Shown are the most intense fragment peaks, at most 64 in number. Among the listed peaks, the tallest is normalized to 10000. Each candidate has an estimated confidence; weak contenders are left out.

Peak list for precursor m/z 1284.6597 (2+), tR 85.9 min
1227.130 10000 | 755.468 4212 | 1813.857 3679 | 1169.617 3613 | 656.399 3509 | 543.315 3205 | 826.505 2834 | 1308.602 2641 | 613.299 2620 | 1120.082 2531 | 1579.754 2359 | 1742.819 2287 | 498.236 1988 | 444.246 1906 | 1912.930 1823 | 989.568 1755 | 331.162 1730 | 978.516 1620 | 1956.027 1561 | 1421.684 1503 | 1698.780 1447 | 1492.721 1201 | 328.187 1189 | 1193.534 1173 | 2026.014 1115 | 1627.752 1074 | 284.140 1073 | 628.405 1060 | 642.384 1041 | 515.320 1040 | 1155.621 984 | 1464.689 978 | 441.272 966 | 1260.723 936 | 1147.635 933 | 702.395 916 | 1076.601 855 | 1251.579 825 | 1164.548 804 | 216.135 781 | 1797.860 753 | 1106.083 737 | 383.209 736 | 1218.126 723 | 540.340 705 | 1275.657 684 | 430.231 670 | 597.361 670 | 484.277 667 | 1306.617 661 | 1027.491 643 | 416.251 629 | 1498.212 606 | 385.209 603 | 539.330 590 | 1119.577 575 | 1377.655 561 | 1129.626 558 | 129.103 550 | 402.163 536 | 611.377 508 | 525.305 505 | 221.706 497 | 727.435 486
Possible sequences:
1. SKDIVLVAYSALGSHREEPWVDP	confident
Modifications: none
Molecular formula: C116H178N30O36
Calculated mass: 2567.3020 Da
Measured neutral mass: 2567.305 Da
Stretches of unproven order: S1-K2, R16-E18, P19-W20
Annotated peaks: b2 216.135 | internal-PW 284.140 | internal-DIV 328.187 | b3 331.162 | internal-PWV 383.209 | a4 416.251 | internal-DIVL 441.272 | b4 444.246 | y4-H2O 498.236 | a5 515.320 | b5-H2O 525.305 | b5 543.315 | y5 613.299 | a6 628.405 | b6 656.399 | b7 755.468 | b8 826.505 | b18^2+ 978.516 | b9 989.568 | y8 1027.491 | b10 1076.601 | y20^2+ 1119.577 | b20^2+ 1120.082 | b11-H2O 1129.626 | b11 1147.635 | y9 1164.548 | b21^2+ 1169.617 | b22-H2O^2+ 1218.126 | b22^2+ 1227.130 | y10 1251.579 | b12 1260.723 | precursor-H2O^2+ 1275.657 | y11 1308.602 | y12 1421.684 | y13 1492.721 | y14 1579.754 | y15 1742.819 | y16 1813.857 | y17 1912.930 | b18 1956.027 | y18 2026.014

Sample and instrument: Material from Homo sapiens was analysed. Sample conditions: material: bladder tissue; method: LC-MS/MS, Q Exactive HF. Ions fragmented via HCD.